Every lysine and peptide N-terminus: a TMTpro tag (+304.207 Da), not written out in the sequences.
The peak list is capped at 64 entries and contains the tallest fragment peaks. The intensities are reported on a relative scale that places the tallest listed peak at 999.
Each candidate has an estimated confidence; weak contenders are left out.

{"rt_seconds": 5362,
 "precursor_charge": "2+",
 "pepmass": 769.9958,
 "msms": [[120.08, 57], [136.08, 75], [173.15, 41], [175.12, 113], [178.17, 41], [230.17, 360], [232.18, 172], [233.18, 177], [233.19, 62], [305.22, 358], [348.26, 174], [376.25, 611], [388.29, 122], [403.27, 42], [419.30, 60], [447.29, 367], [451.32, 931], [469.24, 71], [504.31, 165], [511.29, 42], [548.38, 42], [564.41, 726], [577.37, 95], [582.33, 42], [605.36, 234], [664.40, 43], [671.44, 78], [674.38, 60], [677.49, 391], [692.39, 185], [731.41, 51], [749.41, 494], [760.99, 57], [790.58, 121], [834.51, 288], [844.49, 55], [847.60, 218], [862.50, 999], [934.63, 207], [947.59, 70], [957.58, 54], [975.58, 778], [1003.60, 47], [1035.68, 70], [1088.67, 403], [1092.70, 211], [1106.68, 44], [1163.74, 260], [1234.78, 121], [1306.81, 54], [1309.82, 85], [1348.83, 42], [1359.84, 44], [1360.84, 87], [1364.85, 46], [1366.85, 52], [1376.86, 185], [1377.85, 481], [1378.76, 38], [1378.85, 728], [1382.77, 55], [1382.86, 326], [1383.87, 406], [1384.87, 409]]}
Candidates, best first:
* AAGTSGLILK 99%
Molecular formula: C57[13C]14H125N13[15N]4O19 | Theoretical neutral mass: 1537.9689 Da | Mass error: +5.3 ppm | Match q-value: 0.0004 | Neutral mass: 1537.977 Da
Fragment ions: b_7 (862.50), y_1 (451.32), b_8 (975.58), y_2 (564.41), b_1 (376.25), b_6 (749.41), b_9 (1088.67), y_3 (677.49), b_2 (447.29), tag ion (305.22), a_7 (834.51), y_9 (1163.74), b_4 (605.36), y_5 (847.60), y_8 (1092.70), y_6 (934.63), b_5 (692.39), a_1 (348.26), b_3 (504.31), y_4 (790.58), a_4 (577.37), y_7 (1035.68), a_8 (947.59), a_2 (419.30), b_5-H2O (674.38), prec-H2O++ (760.99), b_7-H2O (844.49), b_8-H2O (957.58), b_6-H2O (731.41), a_5 (664.40)

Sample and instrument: Species of origin: Mus musculus. Sample conditions: run type: fraction series; material: cerebellum; fraction: 20. Enzyme: trypsin. For these measurements the instrument was Orbitrap Exploris 480 and fragmentation was done by HCD.